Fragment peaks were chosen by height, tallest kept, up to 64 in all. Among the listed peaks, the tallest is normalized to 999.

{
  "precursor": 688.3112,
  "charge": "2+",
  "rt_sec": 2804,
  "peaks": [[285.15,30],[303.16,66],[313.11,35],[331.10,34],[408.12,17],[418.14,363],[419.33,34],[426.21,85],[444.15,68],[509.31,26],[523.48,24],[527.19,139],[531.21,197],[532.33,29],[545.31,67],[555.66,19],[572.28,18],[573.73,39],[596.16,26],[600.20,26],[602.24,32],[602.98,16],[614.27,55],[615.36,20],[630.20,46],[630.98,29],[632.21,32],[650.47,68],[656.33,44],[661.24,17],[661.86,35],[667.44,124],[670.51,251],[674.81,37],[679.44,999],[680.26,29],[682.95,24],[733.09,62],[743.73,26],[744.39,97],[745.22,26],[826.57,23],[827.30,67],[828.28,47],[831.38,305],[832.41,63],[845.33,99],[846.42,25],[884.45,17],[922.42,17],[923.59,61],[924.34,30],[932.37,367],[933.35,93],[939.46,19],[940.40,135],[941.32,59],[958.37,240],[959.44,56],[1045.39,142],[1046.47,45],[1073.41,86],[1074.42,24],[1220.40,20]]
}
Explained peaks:
  418.14 y3 +DM[Oxidation]H
  531.21 y4 +I
  630.20 y5 +V
  744.39 y6 +N
  831.38 y7 +S
  932.37 y8 +T
  1045.39 y9 +L
  573.73 y10++ +T
  602.24 y11++ +G
  331.10 b4
  444.15 b5 +L
  545.31 b6 +T
  632.21 b7 +S
  845.33 b9 +NV
  958.37 b10 +I
  1073.41 b11 +D
  285.15 y2-H2O
  313.11 b4-H2O
  426.21 b5-H2O
  527.19 b6-H2O
  614.27 b7-H2O
  827.30 b9-H2O
  940.40 b10-H2O
  679.44 p-H2O++
  419.33 y3 M+1
  532.33 y4 M+1
  615.36 b7-H2O M+1
  745.22 y6 M+1
  832.41 y7 M+1
  846.42 b9 M+1
  933.35 y8 M+1
  959.44 b10 M+1
  1046.47 y9 M+1
  1074.42 b11 M+1
Best match: DGGTLTSNVIDM[Oxidation]H
Probability correct: 99%
Other contenders: -
Modifications: oxidation on M12
Calculated mass: 1374.6085 Da
Precursor mass error: -0.5 ppm
Matched intensity: 77%
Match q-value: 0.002
Protein match: Putative endopeptidase (SAMN02745229_03745, A0A1M6EM26)
Position in protein: 450-462
Taxon: Butyrivibrio fibrisolvens
Cleavage: one end was not made by the enzyme

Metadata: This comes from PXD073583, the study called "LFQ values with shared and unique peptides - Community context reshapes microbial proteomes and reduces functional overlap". Cell pellets sonicated, proteins separated by SDS-PAGE with in-gel digestion, or S-Trap plus basic pH reversed-phase fractionation for pairwise pellets; supernatants enriched with StrataClean beads then gel. C18 nanoLC, CID data-dependent MS/MS on LTQ Orbitrap, Velos Pro or Elite. Experimental condition: medium: YCFA medium. The digest was prepared with trypsin. Peptides were fragmented with CID. Fragments were measured at unit resolution, so match them within 0.5 m/z.